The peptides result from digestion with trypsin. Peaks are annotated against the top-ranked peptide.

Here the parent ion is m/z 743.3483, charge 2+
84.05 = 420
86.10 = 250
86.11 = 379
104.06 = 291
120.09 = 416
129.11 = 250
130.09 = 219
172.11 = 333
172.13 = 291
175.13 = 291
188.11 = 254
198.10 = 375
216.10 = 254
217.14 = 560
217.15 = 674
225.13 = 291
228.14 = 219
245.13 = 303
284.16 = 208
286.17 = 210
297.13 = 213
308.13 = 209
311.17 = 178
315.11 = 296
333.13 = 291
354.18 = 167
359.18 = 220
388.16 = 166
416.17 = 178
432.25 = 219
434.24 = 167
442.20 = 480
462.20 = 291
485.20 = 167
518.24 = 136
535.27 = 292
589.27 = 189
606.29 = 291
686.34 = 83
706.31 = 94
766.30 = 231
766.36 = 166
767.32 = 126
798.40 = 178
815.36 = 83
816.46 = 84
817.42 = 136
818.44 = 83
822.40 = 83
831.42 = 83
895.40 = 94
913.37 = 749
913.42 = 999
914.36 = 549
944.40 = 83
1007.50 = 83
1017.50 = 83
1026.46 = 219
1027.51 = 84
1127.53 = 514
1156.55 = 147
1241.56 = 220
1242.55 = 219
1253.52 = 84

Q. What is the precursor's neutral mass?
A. 1484.682 Da [(m/z − 1.00728) × 2].

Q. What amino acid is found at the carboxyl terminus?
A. Arginine [R].

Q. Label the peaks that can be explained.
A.
y1 +R	175.13
y4 +TMQ	535.27
y5 +A	606.29
y6 +C(+57.02)	766.36
y7 +F	913.42
y8 +I	1026.46
y9 +T	1127.53
y10 +N	1241.56
b2 +MI	245.13
b3 +N	359.18
y4-NH3	518.24
y5-NH3	589.27
y7-H2O	895.40
b4-H2O	442.20
a2	217.14
int. C(+57.02)AT-H2O	315.11
int. C(+57.02)AT	333.13
Imm-R	129.11
y10 M+1	1242.55

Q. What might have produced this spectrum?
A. MINTIFC(+57.02)ATMQR
Confidence: 0.99

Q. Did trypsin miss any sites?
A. Zero missed sites.